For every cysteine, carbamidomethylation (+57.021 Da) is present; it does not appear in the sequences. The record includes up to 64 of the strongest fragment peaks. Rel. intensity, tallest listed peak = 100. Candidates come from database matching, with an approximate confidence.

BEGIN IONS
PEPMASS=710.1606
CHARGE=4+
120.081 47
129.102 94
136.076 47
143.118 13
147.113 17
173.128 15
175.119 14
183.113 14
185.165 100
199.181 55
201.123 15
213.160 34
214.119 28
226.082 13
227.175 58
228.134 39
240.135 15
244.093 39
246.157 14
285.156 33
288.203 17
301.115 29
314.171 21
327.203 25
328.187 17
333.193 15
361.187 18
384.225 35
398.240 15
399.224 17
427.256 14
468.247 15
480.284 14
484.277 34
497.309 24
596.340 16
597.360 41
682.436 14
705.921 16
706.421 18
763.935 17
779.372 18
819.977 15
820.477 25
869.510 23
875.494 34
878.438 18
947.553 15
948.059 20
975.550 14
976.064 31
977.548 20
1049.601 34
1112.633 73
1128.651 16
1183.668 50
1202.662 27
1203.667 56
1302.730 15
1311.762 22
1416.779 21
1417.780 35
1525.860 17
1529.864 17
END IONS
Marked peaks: {"175.119": "y1", "288.203": "y2", "1112.633": "y9", "1183.668": "y10", "705.921": "y12 2+", "819.977": "y14 2+", "869.510": "y15 2+", "947.553": "y17 2+", "976.064": "y18 2+", "1049.601": "y19 2+", "227.175": "b2", "1311.762": "b13", "1525.860": "b15", "199.181": "a2", "214.119": "int. GGV", "301.115": "int. NEG", "328.187": "int. VLD", "361.187": "int. GVFG", "427.256": "int. VVLD", "120.081": "imm(F)", "706.421": "y12 2+ isotope", "820.477": "y14 2+ isotope", "948.059": "y17 2+ isotope"}
Best match: LLINEGVFGGVVLDVKAPIEKVEEIR via the M+1 peak (85%)
Formula: C130H218N32O38
Calculated mass: 2835.6110 Da
Cleavages seen: 13 of 25
Measured neutral mass: 2836.613 Da (M+1 peak)

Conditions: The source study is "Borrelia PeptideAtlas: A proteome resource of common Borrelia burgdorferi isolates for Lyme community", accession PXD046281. Organism: Borreliella burgdorferi. Recorded for this sample: run type: fraction series; strain: B31-5A4; extract: total proteome, high pH reversed-phase fractionation; fraction: fraction 8.